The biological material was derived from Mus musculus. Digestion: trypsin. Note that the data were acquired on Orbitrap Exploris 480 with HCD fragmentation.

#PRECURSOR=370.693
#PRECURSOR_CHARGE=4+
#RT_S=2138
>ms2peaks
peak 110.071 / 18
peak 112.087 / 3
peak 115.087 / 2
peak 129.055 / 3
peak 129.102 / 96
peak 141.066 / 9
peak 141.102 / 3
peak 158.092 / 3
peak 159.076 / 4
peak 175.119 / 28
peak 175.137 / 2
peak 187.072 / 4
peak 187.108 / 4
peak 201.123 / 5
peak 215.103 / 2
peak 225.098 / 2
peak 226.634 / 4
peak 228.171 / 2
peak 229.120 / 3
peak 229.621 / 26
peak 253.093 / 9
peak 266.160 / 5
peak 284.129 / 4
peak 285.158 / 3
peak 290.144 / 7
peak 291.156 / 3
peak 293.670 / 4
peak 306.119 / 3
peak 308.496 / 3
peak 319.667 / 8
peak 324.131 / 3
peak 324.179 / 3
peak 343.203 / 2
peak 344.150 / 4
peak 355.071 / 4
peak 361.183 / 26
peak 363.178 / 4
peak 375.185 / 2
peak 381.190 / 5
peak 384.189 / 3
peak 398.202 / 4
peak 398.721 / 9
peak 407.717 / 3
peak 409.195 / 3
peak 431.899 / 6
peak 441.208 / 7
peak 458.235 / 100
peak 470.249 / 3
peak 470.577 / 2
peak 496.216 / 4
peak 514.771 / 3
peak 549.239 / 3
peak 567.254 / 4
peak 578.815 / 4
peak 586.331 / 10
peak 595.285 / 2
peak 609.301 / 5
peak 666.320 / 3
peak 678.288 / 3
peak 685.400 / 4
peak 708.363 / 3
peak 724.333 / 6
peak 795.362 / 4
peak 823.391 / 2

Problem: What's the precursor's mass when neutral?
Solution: 1478.743 Da, from (m/z − 1.00728) × 4.

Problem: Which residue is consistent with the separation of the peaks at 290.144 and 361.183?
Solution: The distance between the peaks is 71.039, which fits the residue mass of alanine (A), 71.037.

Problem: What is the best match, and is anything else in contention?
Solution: ADHKDVEVKPADR
Probability correct: 99%

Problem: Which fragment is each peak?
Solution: 110.071 is Imm-H, 112.087 is Imm-R-NH3, 158.092 is y1-NH3, 159.076 is a2, 175.119 is y1, 187.072 is b2, 187.108 is internal DV-CO, 201.123 is internal VE-CO, 215.103 is internal DV, 225.098 is internal DH-CO, 228.171 is internal VK, 229.120 is internal VE, 229.621 is y4^2+, 253.093 is internal DH, 266.160 is internal HK, 284.129 is b5^2+, 285.158 is y5-NH3^2+, 290.144 is y2, 293.670 is y5^2+, 306.119 is b3-H2O, 324.131 is b3, 324.179 is y11^4+, 343.203 is y6^2+, 361.183 is y3, 381.190 is internal DHK, 398.721 is y7-H2O^2+, 431.899 is y11^3+, 441.208 is y4-NH3, 458.235 is y4, 470.249 is y12^3+, 496.216 is internal DHKD, 514.771 is y9^2+, 549.239 is b5-H2O, 567.254 is b5, 578.815 is y10^2+, 586.331 is y5, 666.320 is b6, 685.400 is y6, 795.362 is b7